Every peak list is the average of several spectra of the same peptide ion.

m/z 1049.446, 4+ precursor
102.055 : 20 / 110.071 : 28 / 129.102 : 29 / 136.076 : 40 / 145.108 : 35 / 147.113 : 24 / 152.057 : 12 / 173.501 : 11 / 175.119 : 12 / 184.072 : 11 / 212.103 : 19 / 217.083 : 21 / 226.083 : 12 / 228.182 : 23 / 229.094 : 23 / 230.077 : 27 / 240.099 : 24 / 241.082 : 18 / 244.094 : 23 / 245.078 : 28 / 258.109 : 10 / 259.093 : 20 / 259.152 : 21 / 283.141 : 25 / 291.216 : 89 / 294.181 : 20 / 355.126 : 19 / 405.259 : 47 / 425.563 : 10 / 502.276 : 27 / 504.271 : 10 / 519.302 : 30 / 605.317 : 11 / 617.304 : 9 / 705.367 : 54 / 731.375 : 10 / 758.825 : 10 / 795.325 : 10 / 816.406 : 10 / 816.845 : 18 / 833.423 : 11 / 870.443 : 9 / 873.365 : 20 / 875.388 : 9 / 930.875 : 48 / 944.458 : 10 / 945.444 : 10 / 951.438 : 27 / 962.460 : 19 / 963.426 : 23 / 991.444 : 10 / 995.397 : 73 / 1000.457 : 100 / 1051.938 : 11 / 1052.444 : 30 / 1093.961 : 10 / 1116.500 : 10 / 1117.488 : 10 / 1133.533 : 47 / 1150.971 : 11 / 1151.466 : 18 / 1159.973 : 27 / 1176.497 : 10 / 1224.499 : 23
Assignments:
* 291.216 = y1
* 405.259 = y2
* 519.302 = y3
* 705.367 = y5
* 833.423 = y6
* 962.460 = y7
* 1133.533 = y9
* 259.152 = b1
* 605.317 = b4
* 963.426 = b7
* 758.825 = b12^2+
* 873.365 = b14^2+
* 930.875 = b15^2+
* 995.397 = b16^2+
* 1051.938 = b17^2+
* 1159.973 = b19^2+
* 1224.499 = b20^2+
* 502.276 = y3-17
* 816.406 = y6-17
* 944.458 = y7-18
* 1176.497 = b9-17
* 1150.971 = b19-18^2+
* 1151.466 = b19-17^2+
* 217.083 = internal TD
* 226.083 = internal EN-18
* 229.094 = internal NN
* 230.077 = internal ND
* 240.099 = internal QE-18
* 241.082 = internal EE-18
* 244.094 = internal EN
* 245.078 = internal DE
* 258.109 = internal QE
* 259.093 = internal EE
* 102.055 = imm E
* 110.071 = imm H
* 145.108 = cleaved tag
Call: (+144.10)-NFAQENDETHGEDNDELTDEEQDELGNEQGENNK(+144.10) - firm
Modifications: an iTRAQ 4-plex tag on the N-terminus and an iTRAQ 4-plex tag on K34 | Formula: C162[13C]6H252N48[15N]2O76 | Monoisotopic mass: 4193.7533 Da | Cleavages seen: 17 of 33

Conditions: Sample species: Plasmodium falciparum. Peptide fragmentation: HCD.